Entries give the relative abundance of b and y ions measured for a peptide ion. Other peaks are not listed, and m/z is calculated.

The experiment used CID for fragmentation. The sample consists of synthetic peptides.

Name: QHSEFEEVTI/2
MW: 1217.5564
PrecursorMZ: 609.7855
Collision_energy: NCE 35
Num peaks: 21
233.150 28 y2
266.125 1 b2
315.138 1 b5²⁺
332.218 3 y3
353.157 1 b3
379.659 1 b6²⁺
444.180 3 b7²⁺
461.261 5 y4
482.199 2 b4
493.714 22 b8²⁺
544.238 100 b9²⁺
590.303 3 y5
629.268 2 b5
737.372 1 y6
758.310 6 b6
866.414 1 y7
887.353 9 b7
953.446 1 y8
986.421 58 b8
1087.469 5 b9
1090.505 1 y9

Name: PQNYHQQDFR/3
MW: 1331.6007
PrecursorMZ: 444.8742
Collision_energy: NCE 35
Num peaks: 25
175.119 3 y1
219.111 1 y3²⁺
226.119 6 b2
283.140 1 y4²⁺
320.646 5 b5²⁺
322.187 73 y2
340.162 2 b3
347.169 4 y5²⁺
384.675 11 b6²⁺
415.699 10 y6²⁺
437.214 5 y3
448.704 1 b7²⁺
497.230 1 y7²⁺
503.225 3 b4
506.218 100 b8²⁺
554.252 13 y8²⁺
565.273 8 y4
579.752 1 b9²⁺
618.281 8 y9²⁺
640.284 9 b5
693.331 8 y5
768.342 1 b6
830.390 1 y6
896.401 1 b7
993.454 1 y7

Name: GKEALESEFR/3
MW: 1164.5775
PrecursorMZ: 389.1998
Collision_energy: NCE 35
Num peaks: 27
158.087 1 b3²⁺
161.597 1 y2²⁺
175.119 19 y1
186.124 15 b2
226.119 53 y3²⁺
250.147 42 b5²⁺
269.635 71 y4²⁺
314.669 100 b6²⁺
315.166 100 b3
322.187 46 y2
334.156 24 y5²⁺
358.185 24 b7²⁺
386.203 2 b4
390.698 1 y6²⁺
422.706 32 b8²⁺
426.217 3 y7²⁺
451.230 22 y3
490.738 4 y8²⁺
496.240 3 b9²⁺
499.287 44 b5
538.262 99 y4
554.785 2 y9²⁺
628.330 28 b6
667.305 13 y5
715.362 8 b7
780.389 1 y6
844.405 1 b8

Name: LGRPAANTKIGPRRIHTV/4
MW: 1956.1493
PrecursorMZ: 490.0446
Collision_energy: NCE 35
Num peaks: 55
164.111 1 b3²⁺
171.113 1 b2
209.131 1 y5³⁺
219.134 1 y2
235.142 1 y4²⁺
248.156 1 b5²⁺
261.165 1 y6³⁺
283.674 6 b6²⁺
313.193 1 y5²⁺
327.214 6 b3
340.696 4 b7²⁺
341.542 2 b10³⁺
350.217 1 y9³⁺
356.193 1 y3
360.549 1 b11³⁺
391.219 3 b8²⁺
391.243 3 y6²⁺
392.900 3 b12³⁺
392.916 3 y10³⁺
424.267 4 b4
426.598 10 y11³⁺
439.770 7 y7²⁺
455.267 3 b9²⁺
464.613 5 y12³⁺
468.280 21 y8²⁺
469.277 6 y4
495.304 6 b5
496.967 1 b14³⁺
511.809 5 b10²⁺
511.971 5 y14³⁺
524.822 59 y9²⁺
534.662 2 b15³⁺
540.320 1 b11²⁺
544.322 15 y15³⁺
566.341 19 b6
580.348 9 b16³⁺
588.846 46 b12²⁺
588.870 46 y10²⁺
596.355 7 y16³⁺
614.031 12 b17³⁺
615.362 100 y17³⁺
625.378 1 y5
639.394 40 y11²⁺
666.897 1 b13²⁺
680.384 14 b7
696.415 21 y12²⁺
731.934 6 y13²⁺
767.452 3 y14²⁺
781.432 8 b8
781.479 8 y6
815.979 5 y15²⁺
894.029 1 y16²⁺
909.526 1 b9
920.542 1 b17²⁺
1022.611 1 b10

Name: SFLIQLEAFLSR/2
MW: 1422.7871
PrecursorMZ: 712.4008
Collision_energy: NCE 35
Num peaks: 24
235.108 10 b2
262.151 7 y2
348.192 24 b3
375.235 14 y3
418.237 1 y7²⁺
461.276 17 b4
482.267 6 y8²⁺
522.303 29 y4
538.809 9 y9²⁺
589.334 19 b5
593.341 47 y5
595.351 27 y10²⁺
702.419 100 b6
722.383 88 y6
831.461 22 b7
835.467 47 y7
902.498 11 b8
963.526 51 y8
1049.567 11 b9
1076.610 18 y9
1162.651 10 b10
1189.694 7 y10
1249.683 12 b11
1336.762 1 y11

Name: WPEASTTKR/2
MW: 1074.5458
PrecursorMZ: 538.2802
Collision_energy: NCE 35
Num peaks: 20
175.119 19 y1
253.158 1 y4²⁺
284.139 12 b2
303.214 12 y2
332.193 1 y6²⁺
396.714 19 y7²⁺
404.262 2 y3
413.182 14 b3
445.241 100 y8²⁺
451.224 6 b8²⁺
484.219 6 b4
505.309 11 y4
571.251 3 b5
592.341 25 y5
663.378 28 y6
672.299 2 b6
773.346 2 b7
792.421 39 y7
889.474 27 y8
901.441 23 b8

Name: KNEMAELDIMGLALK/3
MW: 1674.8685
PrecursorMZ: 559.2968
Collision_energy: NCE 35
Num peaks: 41
166.121 1 y3²⁺
222.663 1 y4²⁺
243.145 2 b2
251.173 1 y5²⁺
252.118 1 b4²⁺
260.197 8 y2
287.636 1 b5²⁺
316.694 5 y6²⁺
331.234 13 y3
352.158 2 b6²⁺
372.188 1 b3
373.236 11 y7²⁺
408.700 8 b7²⁺
430.749 10 y8²⁺
444.318 10 y4
466.213 21 b8²⁺
487.291 16 y9²⁺
501.340 100 y5
503.228 10 b4
522.755 78 b9²⁺
551.812 2 y10²⁺
574.265 15 b5
587.331 1 y11²⁺
588.275 53 b10²⁺
616.786 12 b11²⁺
632.380 84 y6
673.328 17 b12²⁺
703.308 22 b6
708.847 29 b13²⁺
717.373 1 y13²⁺
745.464 17 y7
765.389 33 b14²⁺
774.394 1 y14²⁺
816.392 9 b7
860.491 18 y8
931.419 29 b8
973.575 2 y9
1044.503 12 b9
1102.618 1 y10
1175.543 1 b10
1232.565 1 b11

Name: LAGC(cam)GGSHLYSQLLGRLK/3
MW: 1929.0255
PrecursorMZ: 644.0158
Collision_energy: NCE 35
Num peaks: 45
185.128 1 b2
237.163 1 y4²⁺
242.150 1 b3
260.197 1 y2
350.247 1 y6²⁺
402.181 2 b4
414.277 1 y7²⁺
416.298 1 y3
427.203 1 b9²⁺
457.793 1 y8²⁺
459.202 1 b5
473.319 4 y4
508.735 1 b10²⁺
516.224 3 b6
539.324 1 y9²⁺
586.404 5 y5
595.866 2 y10²⁺
603.255 1 b7
616.280 4 b12²⁺
664.396 2 y11²⁺
672.822 1 b13²⁺
699.488 2 y6
707.912 2 y12²⁺
729.364 2 b14²⁺
736.423 5 y13²⁺
740.314 1 b8
757.875 1 b15²⁺
764.933 30 y14²⁺
827.546 1 y7
835.925 1 b16²⁺
844.949 11 y15²⁺
853.398 1 b9
873.459 100 y16²⁺
892.467 3 b17²⁺
908.978 20 y17²⁺
914.578 2 y8
1016.462 1 b10
1077.641 1 y9
1103.494 1 b11
1190.726 1 y10
1231.552 1 b12
1327.784 1 y11
1344.636 1 b13
1414.817 1 y12
1471.838 1 y13

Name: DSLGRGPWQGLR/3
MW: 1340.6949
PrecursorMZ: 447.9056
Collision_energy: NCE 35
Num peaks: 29
173.116 1 y3²⁺
175.119 7 y1
203.066 9 b2
237.145 2 y4²⁺
265.140 1 b5²⁺
288.203 1 y2
316.150 4 b3
330.185 1 y5²⁺
342.177 1 b7²⁺
345.224 14 y3
373.172 1 b4
378.711 1 y6²⁺
407.222 3 y7²⁺
435.217 7 b8²⁺
473.283 6 y4
485.272 3 y8²⁺
499.246 8 b9²⁺
513.783 85 y9²⁺
527.757 1 b10²⁺
529.273 1 b5
570.325 100 y10²⁺
584.299 1 b11²⁺
586.294 1 b6
613.841 1 y11²⁺
659.362 1 y5
683.347 1 b7
756.415 1 y6
813.437 1 y7
869.426 1 b8

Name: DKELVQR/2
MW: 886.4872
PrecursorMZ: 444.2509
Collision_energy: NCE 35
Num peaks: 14
175.119 51 y1
244.129 16 b2
258.169 8 y4²⁺
293.166 3 b5²⁺
303.178 20 y2
357.195 23 b6²⁺
373.172 20 b3
386.737 70 y6²⁺
402.246 27 y3
486.256 20 b4
515.330 45 y4
585.324 12 b5
644.373 100 y5
713.383 84 b6

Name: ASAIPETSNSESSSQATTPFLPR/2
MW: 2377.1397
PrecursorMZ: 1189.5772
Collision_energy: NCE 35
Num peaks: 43
343.198 1 b4
385.256 2 y3
440.250 1 b5
532.324 1 y4
569.293 1 b6
629.377 53 y5
646.336 1 y12²⁺
670.341 1 b7
710.857 1 y13²⁺
730.425 15 y6
754.373 1 y14²⁺
757.373 1 b8
811.394 1 y15²⁺
831.472 10 y7
854.910 1 y16²⁺
871.416 1 b9
902.509 13 y8
905.434 1 y17²⁺
958.448 1 b10
1018.482 100 y19²⁺
1030.568 4 y9
1075.024 4 y20²⁺
1087.490 4 b11
1110.543 2 y21²⁺
1117.600 7 y10
1154.059 3 y22²⁺
1174.522 2 b12
1204.632 5 y11
1261.554 2 b13
1291.664 7 y12
1348.586 1 b14
1420.707 4 y13
1476.645 3 b15
1507.739 5 y14
1547.682 6 b16
1621.782 3 y15
1648.730 7 b17
1708.814 4 y16
1749.777 23 b18
1809.861 3 y17
1846.830 1 b19
1938.904 1 y18
1993.899 3 b20

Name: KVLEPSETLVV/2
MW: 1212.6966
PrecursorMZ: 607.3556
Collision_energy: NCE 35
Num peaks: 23
217.155 3 y2
228.171 4 b2
284.179 1 b5²⁺
327.695 1 b6²⁺
330.239 1 y3
341.255 3 b3
392.216 1 b7²⁺
431.286 1 y4
470.297 29 b4
499.282 11 b9²⁺
548.816 100 b10²⁺
560.329 1 y5
567.350 5 b5
647.361 1 y6
654.382 1 b6
744.414 12 y7
783.425 2 b7
873.456 1 y8
884.472 1 b8
986.540 5 y9
997.556 12 b9
1085.609 1 y10
1096.625 3 b10